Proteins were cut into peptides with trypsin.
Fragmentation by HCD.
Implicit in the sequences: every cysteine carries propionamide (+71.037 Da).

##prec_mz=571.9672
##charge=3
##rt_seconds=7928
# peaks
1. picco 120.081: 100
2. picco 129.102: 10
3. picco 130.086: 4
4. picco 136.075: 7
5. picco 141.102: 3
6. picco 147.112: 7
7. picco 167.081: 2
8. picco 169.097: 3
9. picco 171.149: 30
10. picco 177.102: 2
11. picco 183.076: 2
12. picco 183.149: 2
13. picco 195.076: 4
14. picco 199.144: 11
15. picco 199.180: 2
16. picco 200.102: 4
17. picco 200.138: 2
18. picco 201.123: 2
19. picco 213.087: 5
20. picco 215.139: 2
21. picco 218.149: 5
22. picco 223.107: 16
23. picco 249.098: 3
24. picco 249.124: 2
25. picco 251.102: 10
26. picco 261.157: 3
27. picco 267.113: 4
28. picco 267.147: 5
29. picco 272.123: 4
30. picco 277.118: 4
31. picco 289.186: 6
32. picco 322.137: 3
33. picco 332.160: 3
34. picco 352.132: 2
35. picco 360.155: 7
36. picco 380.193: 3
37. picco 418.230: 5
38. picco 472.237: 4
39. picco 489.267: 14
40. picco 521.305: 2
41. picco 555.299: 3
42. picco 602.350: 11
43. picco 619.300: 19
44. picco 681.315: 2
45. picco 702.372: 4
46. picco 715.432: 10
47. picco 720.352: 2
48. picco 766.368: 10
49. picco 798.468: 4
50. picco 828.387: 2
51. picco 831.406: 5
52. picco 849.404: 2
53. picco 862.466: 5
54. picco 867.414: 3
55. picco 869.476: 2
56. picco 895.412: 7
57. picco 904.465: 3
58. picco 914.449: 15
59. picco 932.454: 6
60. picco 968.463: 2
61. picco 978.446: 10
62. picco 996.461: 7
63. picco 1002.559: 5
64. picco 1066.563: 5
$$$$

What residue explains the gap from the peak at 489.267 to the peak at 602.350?
The distance between the peaks is 113.083, which fits the residue mass of leucine or isoleucine (L/I), 113.084.

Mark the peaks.
y1 +K 147.112 | y2 +A 218.149 | y3 +A 289.186 | y4 +E 418.230 | y5 +A 489.267 | y6 +L 602.350 | y7 +L 715.432 | y8 +M(+15.99) 862.466 | y10 +GF 1066.563 | b2 +VV 199.144 | y1-H2O 129.102 | y1-NH3 130.086 | y2-H2O 200.138 | y2-NH3 201.123 | y5-NH3 472.237 | y8-CH4SO 798.468 | y10-CH4SO 1002.559 | a2 171.149 | int AQ 200.102 | int SY-CO 223.107 | int SY 251.102 | int AEA 272.123 | int SYA 322.137 | int GFM(+15.99) 352.132 | Imm-F 120.081 | Imm-Y 136.075

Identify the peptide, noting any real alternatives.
{"VVSYAQGFM(+15.99)LLAEAAK": "99%"}